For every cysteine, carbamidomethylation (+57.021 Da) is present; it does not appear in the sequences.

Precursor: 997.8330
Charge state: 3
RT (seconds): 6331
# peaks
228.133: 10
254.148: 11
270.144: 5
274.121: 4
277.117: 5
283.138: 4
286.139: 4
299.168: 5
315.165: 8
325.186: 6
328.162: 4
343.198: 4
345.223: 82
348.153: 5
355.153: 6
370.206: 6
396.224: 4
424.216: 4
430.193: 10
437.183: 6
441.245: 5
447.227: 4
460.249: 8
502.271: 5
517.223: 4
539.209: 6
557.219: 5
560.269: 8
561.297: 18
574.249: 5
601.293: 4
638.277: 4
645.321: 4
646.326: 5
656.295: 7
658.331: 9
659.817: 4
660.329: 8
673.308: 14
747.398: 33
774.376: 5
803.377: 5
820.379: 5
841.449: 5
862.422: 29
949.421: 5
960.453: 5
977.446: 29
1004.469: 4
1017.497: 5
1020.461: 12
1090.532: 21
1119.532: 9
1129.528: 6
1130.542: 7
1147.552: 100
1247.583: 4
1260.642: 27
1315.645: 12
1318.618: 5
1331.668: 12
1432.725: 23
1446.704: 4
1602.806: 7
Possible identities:
1. SNLDSGVFEAVQAAGITALGLDDSVTDGIR (confidence 0.99)
PTMs: none
Error: -2.0 ppm
Intensity explained: 78%
Cleavages seen: 23 of 29
Protein match: Aminotransferase (dapL, A0A0K2G7A0)
Position in protein: 270-299
Organism: Nitrospira moscoviensis
Peak annotations:
m/z 228.13: NL internal
m/z 277.12: FE internal
m/z 286.14: GLD internal
m/z 299.17: AVQ internal
m/z 315.17: b3
m/z 328.16: QAAG internal
m/z 343.20: AGIT internal
m/z 345.22: y3
m/z 348.15: FEA internal
m/z 370.21: AVQA internal
m/z 430.19: b4
m/z 460.25: y4
m/z 517.22: b5
m/z 557.22: b6-NH3
m/z 561.30: y5
m/z 574.25: b6
m/z 645.32: a7
m/z 656.30: b7-NH3
m/z 673.31: b7
m/z 747.40: y7
m/z 820.38: b8
m/z 862.42: y8
m/z 949.42: b9
m/z 977.45: y9
m/z 1020.46: b10
m/z 1090.53: y10
m/z 1119.53: b11
m/z 1129.53: y11-H2O
m/z 1130.54: y11-NH3
m/z 1147.55: y11
m/z 1247.58: b12
m/z 1260.64: y12
m/z 1318.62: b13
m/z 1331.67: y13
m/z 1432.73: y14
m/z 1602.81: y16

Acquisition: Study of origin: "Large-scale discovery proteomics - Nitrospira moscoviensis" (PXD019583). Taxonomy: Nitrospira moscoviensis. Conditions of this sample: run type: fraction series; strain: M-1; genome: NZ_CP011801.1; material: cells; medium: NOB mineral salts medium with nitrite; setting: membrane bioreactor, steady state; extract: soluble protein fraction, high pH reversed-phase fractionated; fraction: high pH fraction 6. Digest: trypsin. Instrument of acquisition: Q Exactive.